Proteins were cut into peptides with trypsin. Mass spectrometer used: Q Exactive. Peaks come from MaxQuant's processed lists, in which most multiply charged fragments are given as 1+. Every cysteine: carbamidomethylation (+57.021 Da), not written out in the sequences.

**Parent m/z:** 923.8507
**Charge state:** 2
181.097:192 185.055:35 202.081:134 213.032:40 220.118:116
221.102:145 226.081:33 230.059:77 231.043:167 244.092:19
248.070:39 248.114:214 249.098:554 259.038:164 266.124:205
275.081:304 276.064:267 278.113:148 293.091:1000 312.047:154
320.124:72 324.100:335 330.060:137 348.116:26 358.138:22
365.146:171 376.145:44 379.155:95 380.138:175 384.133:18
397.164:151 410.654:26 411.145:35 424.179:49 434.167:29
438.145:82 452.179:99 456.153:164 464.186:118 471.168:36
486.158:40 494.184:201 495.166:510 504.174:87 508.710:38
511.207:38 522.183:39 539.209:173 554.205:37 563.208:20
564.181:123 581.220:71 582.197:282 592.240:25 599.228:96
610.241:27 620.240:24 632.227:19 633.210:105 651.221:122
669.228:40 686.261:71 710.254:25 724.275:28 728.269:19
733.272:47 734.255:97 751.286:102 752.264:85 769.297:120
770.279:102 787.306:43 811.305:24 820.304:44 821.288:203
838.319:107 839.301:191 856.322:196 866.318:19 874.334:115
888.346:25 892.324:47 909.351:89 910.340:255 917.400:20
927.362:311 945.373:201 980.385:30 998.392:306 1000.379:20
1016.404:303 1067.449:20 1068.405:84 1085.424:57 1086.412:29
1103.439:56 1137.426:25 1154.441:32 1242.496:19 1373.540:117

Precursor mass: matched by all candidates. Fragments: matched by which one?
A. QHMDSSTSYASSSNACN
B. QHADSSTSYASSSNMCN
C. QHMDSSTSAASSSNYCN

The peptide is QHMDSSTSAASSSNYCN (C).

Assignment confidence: 99%
Fragment annotation:
- int SN, 202.081
- b2-H2O, 248.114
- b2-NH3, 249.098
- b2, 266.124
- y2-H2O, 275.081
- y2-NH3, 276.064
- int NY, 278.113
- y2, 293.091
- int YC, 324.100
- int SNY, 365.146
- int SSSN, 376.145
- b3-H2O, 379.155
- b3-NH3, 380.138
- int HMD, 384.133
- b3, 397.164
- y3-H2O, 438.145
- int SSNY, 452.179
- y3, 456.153
- b9-H2O^2, 464.186
- int HMDS, 471.168
- b4-H2O, 494.184
- b4-NH3, 495.166
- b10^2, 508.710
- b5-H2O, 581.220
- b5-NH3, 582.197
- b5, 599.228
- b6-NH3, 669.228
- b6, 686.261
- b7-H2O, 769.297
- b7-NH3, 770.279
- b7, 787.306
- b8-H2O, 856.322
- b8, 874.334
- b9-H2O, 927.362
- b9, 945.373
- b10-H2O, 998.392
- b10, 1016.404
- b11-H2O, 1085.424
- b11-NH3, 1086.412
- b11, 1103.439
- b14-H2O, 1373.540